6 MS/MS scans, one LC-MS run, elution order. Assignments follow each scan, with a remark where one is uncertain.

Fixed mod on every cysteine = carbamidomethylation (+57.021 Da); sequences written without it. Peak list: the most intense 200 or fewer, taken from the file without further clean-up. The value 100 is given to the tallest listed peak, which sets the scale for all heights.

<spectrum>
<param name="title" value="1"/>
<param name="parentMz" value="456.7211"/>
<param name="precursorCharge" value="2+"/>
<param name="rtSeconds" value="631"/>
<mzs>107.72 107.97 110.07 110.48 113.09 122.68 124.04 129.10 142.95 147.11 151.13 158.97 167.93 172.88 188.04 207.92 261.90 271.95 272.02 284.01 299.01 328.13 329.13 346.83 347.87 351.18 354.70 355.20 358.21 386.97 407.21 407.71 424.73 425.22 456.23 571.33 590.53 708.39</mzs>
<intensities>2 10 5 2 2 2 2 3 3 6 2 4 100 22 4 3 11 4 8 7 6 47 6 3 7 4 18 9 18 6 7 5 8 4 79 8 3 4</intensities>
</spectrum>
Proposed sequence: GM[+15.9949]HGGVPGGK
Confidence in the match: probable, 90%
Explained intensity: 19%
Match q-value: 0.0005
Source protein: Extracellular glycoprotein lacritin (LACRT, Q9GZZ8)
Marked peaks: y4 at 358.21, y8++ at 354.70, y8++ iso1 at 355.20, y7 at 571.33, prec-CH4SO++ at 424.73, y1 at 147.11, imm H at 110.07, y8 at 708.39, prec-CH4SO++ iso1 at 425.22, y1-H2O at 129.10

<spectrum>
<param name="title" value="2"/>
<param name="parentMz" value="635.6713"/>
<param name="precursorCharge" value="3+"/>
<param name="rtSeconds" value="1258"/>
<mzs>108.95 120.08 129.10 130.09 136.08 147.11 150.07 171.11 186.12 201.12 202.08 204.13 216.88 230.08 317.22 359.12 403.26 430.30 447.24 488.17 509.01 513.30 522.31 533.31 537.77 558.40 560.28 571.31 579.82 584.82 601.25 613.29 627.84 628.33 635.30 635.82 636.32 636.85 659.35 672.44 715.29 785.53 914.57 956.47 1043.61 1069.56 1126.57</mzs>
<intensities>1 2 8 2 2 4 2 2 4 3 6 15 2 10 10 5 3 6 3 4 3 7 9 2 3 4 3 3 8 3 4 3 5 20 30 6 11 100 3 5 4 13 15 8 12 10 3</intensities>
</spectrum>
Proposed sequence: unknown

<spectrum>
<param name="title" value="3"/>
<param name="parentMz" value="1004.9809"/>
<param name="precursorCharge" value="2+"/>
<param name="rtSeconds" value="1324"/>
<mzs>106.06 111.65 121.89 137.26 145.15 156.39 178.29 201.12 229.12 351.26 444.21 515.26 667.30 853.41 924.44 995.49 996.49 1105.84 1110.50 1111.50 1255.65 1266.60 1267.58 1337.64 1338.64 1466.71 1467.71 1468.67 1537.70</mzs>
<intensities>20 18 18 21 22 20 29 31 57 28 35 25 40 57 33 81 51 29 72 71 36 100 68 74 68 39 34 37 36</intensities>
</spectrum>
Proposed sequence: EVVGSAEAGVDAASVSEEFR
Confidence in the match: probable, 90%
Explained intensity: 59%
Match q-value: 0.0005
Source protein: Ovalbumin (SERPINB14, P01012)
Marked peaks: y12 at 1266.60, y9 at 995.49, y13 at 1337.64, y10 at 1110.50, y10 iso1 at 1111.50, y13 iso1 at 1338.64, b2 at 229.12, y7 at 853.41, y9 iso1 at 996.49, y5 at 667.30, y8 at 924.44, a2 at 201.12

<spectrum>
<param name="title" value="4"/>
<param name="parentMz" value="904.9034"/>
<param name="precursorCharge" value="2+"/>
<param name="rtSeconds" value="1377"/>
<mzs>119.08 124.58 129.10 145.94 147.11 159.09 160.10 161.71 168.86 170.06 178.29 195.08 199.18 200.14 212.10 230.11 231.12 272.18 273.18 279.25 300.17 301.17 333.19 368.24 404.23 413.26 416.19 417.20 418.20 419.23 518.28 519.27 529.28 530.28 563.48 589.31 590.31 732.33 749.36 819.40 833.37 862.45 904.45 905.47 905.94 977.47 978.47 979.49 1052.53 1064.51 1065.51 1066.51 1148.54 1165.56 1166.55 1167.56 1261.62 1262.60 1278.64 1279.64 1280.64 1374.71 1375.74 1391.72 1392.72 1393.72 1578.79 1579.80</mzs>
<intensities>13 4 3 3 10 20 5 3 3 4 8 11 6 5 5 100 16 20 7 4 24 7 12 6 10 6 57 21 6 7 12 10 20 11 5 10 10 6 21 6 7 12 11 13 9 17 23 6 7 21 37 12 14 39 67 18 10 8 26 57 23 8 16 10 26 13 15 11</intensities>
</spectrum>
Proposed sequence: none found

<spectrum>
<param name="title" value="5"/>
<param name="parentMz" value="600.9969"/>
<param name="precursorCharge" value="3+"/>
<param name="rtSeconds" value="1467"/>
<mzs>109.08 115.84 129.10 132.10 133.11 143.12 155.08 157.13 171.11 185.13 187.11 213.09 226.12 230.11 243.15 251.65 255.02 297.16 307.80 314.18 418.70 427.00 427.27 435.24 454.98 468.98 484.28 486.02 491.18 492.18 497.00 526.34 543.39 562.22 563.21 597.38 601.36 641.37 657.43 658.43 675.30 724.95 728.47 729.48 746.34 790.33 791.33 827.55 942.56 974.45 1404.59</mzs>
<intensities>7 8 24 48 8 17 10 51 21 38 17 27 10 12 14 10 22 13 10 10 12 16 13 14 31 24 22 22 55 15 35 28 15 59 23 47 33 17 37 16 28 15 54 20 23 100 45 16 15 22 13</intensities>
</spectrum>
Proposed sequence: LAPDYDALDVANKIGII
Confidence in the match: confident, 99%
Explained intensity: 41%
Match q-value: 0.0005
Source protein: Large ribosomal subunit protein uL23 (RPL23A, P62750)
Marked peaks: PDYDA internal at 562.22, PDYD internal at 491.18, y7 at 728.47, a2 at 157.13, y1 at 132.10, b2 at 185.13, y6 at 657.43, b6 at 675.30, b7 at 746.34, b9 at 974.45, y6 iso1 at 658.43, y8 at 827.55, y9 at 942.56, PDYD internal iso1 at 492.18, y5 at 543.39, ANKI internal at 427.27, ANK internal at 314.18, y1 iso1 at 133.11

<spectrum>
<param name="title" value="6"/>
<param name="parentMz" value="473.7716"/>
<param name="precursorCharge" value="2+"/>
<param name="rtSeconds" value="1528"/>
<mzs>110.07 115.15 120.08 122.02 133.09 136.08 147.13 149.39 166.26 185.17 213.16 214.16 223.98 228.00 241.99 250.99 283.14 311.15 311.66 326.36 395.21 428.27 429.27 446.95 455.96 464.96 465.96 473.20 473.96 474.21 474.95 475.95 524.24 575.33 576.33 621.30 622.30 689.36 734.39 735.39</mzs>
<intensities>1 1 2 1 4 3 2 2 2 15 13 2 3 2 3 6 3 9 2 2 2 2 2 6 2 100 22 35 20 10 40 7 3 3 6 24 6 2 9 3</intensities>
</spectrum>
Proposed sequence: VLLVMDTR
Confidence in the match: likely, 70%
Marked peaks: y5 at 621.30, a2 at 185.17, b2 at 213.16, y5++ at 311.15, y6 at 734.39, y5 iso1 at 622.30, y6 iso1 at 735.39, b2 iso1 at 214.16, y5++ iso1 at 311.66

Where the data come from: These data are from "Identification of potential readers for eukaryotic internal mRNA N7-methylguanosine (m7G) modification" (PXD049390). Derived from Homo sapiens. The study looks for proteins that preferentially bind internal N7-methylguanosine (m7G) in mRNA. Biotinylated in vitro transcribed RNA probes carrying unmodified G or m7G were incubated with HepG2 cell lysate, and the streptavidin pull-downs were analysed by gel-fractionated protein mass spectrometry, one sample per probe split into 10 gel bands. Experimental condition: strain: HepG2; material: cell lysate; extract: biotinylated RNA probe streptavidin pull-down; fraction: gel band 09. The enzyme used for digestion was trypsin. Mass spectrometer: Orbitrap Fusion Lumos.